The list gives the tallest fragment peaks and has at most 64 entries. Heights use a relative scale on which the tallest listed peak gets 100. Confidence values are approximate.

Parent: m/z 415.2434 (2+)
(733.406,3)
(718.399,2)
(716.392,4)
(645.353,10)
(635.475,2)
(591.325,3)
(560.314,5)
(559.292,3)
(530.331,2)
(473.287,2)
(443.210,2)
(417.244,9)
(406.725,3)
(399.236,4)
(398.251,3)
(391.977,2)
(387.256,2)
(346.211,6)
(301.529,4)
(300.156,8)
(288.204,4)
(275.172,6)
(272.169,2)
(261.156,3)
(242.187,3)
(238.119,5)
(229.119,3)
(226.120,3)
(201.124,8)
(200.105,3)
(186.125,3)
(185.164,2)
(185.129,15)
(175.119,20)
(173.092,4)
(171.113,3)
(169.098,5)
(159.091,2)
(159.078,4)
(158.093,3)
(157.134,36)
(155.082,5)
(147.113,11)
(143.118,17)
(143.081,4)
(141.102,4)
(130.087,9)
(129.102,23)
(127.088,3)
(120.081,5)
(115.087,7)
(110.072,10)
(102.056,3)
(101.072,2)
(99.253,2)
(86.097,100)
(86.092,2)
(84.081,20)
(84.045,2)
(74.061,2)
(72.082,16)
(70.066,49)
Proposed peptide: LADLAAGAK
Certainty: secure
Close rivals: none found
Elemental formula: C36H64N10O12 | Monoisotopic mass: 828.4705 Da | Error: +2.1 ppm | Explained intensity: 56% | Residues the ladder does not order: G7-A8
Peak labels: {"y1": 147.113, "y3": 275.172, "y4": 346.211, "y5": 417.244, "y6": 530.331, "y7": 645.353, "y8": 716.392, "b2": 185.129, "b3": 300.156, "y1-H2O": 129.102, "y1-NH3": 130.087, "y2-NH3": 201.124, "a2": 157.134, "parent-NH3^2+": 406.725, "int(AA-CO)": 115.087, "int(AA)": 143.081, "int(AAG)": 200.105, "int(DL)": 229.119, "K-NH3 immonium": 84.081, "L/I immonium": 86.097}

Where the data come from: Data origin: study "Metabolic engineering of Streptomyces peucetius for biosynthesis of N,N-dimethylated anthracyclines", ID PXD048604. Sampled organism(s): Streptomyces peucetius subsp. caesius. Cleavage enzyme: trypsin. Spectra from Q Exactive HF, fragmentation method HCD.